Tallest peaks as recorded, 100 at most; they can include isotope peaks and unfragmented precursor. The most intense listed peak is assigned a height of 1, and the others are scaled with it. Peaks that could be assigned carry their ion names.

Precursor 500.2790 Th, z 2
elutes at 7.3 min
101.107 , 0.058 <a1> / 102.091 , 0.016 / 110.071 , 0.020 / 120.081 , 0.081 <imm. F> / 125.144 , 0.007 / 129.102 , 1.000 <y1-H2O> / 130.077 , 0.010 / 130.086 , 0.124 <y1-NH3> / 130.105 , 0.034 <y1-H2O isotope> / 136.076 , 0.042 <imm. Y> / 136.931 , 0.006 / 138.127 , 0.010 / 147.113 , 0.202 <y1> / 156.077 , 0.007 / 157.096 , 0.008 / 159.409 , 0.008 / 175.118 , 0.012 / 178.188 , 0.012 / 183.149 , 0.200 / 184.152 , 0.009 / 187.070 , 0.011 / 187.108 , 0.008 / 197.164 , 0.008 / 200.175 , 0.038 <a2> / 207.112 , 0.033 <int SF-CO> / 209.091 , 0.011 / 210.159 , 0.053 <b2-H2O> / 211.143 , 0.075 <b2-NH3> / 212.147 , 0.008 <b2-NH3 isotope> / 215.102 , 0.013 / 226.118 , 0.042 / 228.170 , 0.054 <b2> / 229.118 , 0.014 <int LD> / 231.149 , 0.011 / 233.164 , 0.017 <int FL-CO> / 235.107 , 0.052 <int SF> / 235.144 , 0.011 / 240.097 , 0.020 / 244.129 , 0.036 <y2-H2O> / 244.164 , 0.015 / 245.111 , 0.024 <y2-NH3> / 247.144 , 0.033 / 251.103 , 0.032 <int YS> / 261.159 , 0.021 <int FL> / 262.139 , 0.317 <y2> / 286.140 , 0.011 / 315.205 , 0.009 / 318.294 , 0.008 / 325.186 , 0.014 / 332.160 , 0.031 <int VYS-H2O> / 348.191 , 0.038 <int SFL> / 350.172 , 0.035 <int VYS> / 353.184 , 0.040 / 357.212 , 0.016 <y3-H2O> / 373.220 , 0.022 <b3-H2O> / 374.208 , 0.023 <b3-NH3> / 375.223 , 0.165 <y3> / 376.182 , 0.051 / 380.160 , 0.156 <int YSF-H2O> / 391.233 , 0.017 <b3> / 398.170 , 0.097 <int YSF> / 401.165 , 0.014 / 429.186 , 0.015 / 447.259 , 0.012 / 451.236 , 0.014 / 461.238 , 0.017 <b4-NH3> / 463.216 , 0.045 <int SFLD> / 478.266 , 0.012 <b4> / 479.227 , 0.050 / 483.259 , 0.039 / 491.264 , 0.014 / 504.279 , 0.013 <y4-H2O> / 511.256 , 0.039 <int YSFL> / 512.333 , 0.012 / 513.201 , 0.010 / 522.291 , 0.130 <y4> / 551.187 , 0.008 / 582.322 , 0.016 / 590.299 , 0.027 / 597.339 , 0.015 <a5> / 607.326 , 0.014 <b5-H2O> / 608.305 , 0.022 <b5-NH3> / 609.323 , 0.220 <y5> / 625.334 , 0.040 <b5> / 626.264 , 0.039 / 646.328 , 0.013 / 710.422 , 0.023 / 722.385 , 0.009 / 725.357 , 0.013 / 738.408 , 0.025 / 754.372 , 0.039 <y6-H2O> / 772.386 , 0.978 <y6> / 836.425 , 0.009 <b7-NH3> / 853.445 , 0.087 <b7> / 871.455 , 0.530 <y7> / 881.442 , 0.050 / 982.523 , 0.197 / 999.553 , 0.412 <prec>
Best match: KVYSFLDK 0.99
Calculated monoisotopic mass: 998.5437 Da | Precursor error: -0.2 ppm | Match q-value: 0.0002 | Residues whose order the peaks leave open: none

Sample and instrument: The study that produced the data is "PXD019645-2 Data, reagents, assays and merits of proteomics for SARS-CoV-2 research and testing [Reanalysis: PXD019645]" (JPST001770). The digesting enzyme was trypsin. Measured on Orbitrap Fusion Lumos.